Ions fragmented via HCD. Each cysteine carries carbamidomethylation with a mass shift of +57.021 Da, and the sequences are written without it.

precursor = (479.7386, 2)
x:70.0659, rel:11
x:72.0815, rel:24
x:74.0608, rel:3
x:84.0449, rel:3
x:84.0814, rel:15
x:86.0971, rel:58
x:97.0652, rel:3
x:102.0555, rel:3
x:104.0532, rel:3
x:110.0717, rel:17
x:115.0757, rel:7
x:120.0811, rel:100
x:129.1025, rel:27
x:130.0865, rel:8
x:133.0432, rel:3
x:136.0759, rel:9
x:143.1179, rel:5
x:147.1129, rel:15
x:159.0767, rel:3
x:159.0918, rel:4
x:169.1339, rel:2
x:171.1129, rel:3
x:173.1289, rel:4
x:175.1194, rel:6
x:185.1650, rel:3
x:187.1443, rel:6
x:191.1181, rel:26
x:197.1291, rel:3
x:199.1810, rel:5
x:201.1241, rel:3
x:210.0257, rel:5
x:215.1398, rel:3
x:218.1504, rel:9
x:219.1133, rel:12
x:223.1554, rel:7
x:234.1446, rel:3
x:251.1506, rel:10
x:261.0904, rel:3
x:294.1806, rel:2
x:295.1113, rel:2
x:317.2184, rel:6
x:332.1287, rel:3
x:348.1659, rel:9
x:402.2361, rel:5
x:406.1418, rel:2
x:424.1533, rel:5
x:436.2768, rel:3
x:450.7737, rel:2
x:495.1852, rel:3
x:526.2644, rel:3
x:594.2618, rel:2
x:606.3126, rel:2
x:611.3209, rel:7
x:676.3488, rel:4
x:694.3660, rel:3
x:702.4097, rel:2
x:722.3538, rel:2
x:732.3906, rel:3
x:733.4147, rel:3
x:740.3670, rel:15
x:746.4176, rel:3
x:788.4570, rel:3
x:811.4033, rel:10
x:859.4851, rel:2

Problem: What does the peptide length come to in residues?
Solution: 8 residues long.

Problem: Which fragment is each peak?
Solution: 72.0815 (imm. V) | 84.0449 (imm. E-H2O) | 84.0814 (imm. K-NH3) | 102.0555 (imm. E) | 104.0532 (imm. M) | 120.0811 (imm. F) | 129.1025 (y1-H2O) | 130.0865 (y1-NH3) | 136.0759 (imm. Y) | 143.1179 (int VA-CO) | 147.1129 (y1) | 171.1129 (int VA) | 191.1181 (a2) | 201.1241 (y2-NH3) | 218.1504 (y2) | 219.1133 (b2) | 261.0904 (int EM) | 295.1113 (int MY) | 317.2184 (y3) | 332.1287 (int AEM) | 406.1418 (int EMY-H2O) | 424.1533 (int EMY) | 611.3209 (y5) | 722.3538 (y6-H2O) | 740.3670 (y6) | 811.4033 (y7)

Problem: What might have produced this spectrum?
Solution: FAEMYVAK, probability 99%

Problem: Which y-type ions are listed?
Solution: y1, y2, y3, y5, y6 and y7.

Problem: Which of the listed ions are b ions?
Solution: b2.